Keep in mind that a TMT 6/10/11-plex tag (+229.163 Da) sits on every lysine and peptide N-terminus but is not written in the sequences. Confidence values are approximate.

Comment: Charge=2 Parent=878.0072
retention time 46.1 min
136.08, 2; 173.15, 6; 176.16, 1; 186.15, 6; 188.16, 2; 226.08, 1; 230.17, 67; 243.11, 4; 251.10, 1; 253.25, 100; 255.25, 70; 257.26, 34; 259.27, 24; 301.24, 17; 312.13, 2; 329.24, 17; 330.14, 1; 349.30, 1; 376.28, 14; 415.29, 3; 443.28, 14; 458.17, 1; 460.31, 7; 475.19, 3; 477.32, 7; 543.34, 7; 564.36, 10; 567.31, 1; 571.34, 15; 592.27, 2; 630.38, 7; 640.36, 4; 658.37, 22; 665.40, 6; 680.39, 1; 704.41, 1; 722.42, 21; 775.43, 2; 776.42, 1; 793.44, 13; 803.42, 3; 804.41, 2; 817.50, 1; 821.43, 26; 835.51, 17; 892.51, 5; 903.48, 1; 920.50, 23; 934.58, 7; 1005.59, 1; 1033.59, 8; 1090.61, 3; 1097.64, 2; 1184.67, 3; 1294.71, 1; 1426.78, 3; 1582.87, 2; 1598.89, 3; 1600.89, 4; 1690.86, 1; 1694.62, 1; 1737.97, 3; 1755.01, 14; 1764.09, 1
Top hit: VNQSYVIGTSTK
Assignment confidence: 0.99
Runners-up: none close
Chemical formula: C72[13C]8H133N17[15N]2O24
Precursor error: +1.1 ppm
Matched intensity: 57%
Cleavages seen: 11 of 11
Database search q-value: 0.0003
Residues whose order the peaks leave open: none
Matched peaks:
136.08	Y immonium
230.17	intact tag
301.24	a1
312.13	internal NQS-H2O
329.24	b1
330.14	internal NQS
376.28	y1
415.29	a2
443.28	b2
477.32	y2
543.34	a3
564.36	y3
571.34	b3
630.38	a4
640.36	b4-H2O
658.37	b4
665.40	y4
704.41	y5-H2O
722.42	y5
793.44	a5
803.42	b5-H2O
804.41	b5-NH3
817.50	y6-H2O
821.43	b5
835.51	y6
892.51	a6
903.48	b6-NH3
920.50	b6
934.58	y7
1005.59	a7
1033.59	b7
1090.61	b8
1097.64	y8
1184.67	y9
1294.71	y10-H2O
1426.78	y11
1755.01	prec

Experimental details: Source species: Lathyrus oleraceus subsp. oleraceus. Sample conditions: material: seed protein isolate. Cleavage enzyme: trypsin. The instrument was Q Exactive.